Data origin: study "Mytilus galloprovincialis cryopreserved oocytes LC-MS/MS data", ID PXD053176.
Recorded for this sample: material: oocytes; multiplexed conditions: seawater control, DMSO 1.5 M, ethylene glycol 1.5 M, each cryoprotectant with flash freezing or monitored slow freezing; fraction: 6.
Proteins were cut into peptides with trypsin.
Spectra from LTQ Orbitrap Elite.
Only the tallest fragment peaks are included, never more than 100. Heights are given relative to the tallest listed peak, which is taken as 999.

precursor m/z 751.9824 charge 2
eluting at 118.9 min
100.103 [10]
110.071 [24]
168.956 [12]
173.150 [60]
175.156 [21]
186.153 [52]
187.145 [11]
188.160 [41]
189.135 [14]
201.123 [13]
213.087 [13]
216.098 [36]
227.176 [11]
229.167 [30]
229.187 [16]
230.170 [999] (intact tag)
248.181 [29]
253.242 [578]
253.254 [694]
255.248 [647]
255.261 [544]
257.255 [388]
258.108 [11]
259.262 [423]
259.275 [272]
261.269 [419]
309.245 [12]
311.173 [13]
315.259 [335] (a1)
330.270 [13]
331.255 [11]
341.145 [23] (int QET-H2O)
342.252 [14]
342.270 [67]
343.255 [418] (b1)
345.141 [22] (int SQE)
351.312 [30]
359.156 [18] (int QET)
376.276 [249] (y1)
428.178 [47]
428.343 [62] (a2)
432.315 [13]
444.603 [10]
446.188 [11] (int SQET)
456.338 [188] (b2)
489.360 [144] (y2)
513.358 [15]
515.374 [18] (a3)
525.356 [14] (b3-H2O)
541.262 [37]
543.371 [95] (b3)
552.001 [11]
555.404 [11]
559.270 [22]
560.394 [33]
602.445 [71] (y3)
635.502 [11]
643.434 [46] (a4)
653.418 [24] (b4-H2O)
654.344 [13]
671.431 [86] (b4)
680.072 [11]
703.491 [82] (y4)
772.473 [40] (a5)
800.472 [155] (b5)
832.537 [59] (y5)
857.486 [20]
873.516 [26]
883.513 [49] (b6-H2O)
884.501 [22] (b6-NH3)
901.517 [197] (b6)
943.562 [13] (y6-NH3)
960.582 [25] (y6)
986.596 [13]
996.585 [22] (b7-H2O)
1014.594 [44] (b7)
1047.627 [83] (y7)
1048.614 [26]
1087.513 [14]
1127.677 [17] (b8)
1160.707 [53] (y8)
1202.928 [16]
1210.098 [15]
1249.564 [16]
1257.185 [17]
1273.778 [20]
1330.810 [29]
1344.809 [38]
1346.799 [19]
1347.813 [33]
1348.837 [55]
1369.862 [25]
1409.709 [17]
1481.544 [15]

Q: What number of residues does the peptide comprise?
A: It contains 9 residues.

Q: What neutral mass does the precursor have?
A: 1501.950 Da, i.e. (m/z − 1.00728) × 2.

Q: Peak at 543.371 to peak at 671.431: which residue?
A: The spacing of 128.060 matches glutamine (Q), whose residue mass is 128.059.

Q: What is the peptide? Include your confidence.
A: [TMT6plex]-IISQETIIK[TMT6plex] (secure, 99%)

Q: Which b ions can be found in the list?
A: b1, b2, b3, b4, b5, b6, b7 and b8.

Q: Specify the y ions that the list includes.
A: y1, y2, y3, y4, y5, y6, y7 and y8.